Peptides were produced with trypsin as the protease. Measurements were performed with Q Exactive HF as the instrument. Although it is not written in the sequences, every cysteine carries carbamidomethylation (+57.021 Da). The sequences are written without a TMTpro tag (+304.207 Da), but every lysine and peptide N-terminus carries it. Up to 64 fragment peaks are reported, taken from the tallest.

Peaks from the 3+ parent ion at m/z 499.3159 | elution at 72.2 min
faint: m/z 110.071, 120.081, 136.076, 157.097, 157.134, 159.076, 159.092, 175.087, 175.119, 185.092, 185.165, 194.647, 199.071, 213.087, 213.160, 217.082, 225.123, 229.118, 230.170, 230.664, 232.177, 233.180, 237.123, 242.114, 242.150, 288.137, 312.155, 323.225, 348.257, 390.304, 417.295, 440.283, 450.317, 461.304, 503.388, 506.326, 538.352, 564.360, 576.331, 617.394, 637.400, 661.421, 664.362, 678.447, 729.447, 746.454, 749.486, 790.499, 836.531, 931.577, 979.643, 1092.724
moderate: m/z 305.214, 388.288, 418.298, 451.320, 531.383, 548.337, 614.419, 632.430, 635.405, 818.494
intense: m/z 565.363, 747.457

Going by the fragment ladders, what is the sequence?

Precursor: m/z 499.3159; charge: 3+; neutral mass: 1494.926 Da.

y ladder from the C-terminus, baseline water + proton = 19.018:
y1 451.320: +432.302 = K(+304.21)
y2 565.363: +114.043 = N
y3 678.447: +113.084 = L/I
y4 749.486: +71.039 = A
The last y ion falls 746.45 short of MH+, which corresponds to a gap of unknown composition

The b series is read from the N-terminus and starts from a proton (1.007):
b1 418.298: +417.291 = L/I with the terminal +304.21
b2 531.383: +113.085 = L/I
b3 632.430: +101.047 = T
b4 747.457: +115.027 = D
b5 818.494: +71.037 = A
b6 931.577: +113.083 = L/I
Final b -> MH+ less water: 546.35 = a mass that would fit K(+304.21) + N

The peptide comes out as LITDALNK, calculated mass 1494.927 Da. The ladders do not distinguish L from I.

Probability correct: 99%
Assignments: 747.457 b_4 | 565.363 y_2 | 418.298 b_1 | 818.494 b_5 | 451.320 y_1 | 531.383 b_2 | 305.214 cleaved tag | 548.337 y_2-NH3 | 614.419 b_3-H2O | 632.430 b_3 | 678.447 y_3 | 217.082 TD internal | 790.499 a_5 | 390.304 a_1 | 729.447 b_4-H2O | 199.071 TD-H2O internal | 661.421 y_3-NH3 | 503.388 a_2 | 931.577 b_6 | 749.486 y_4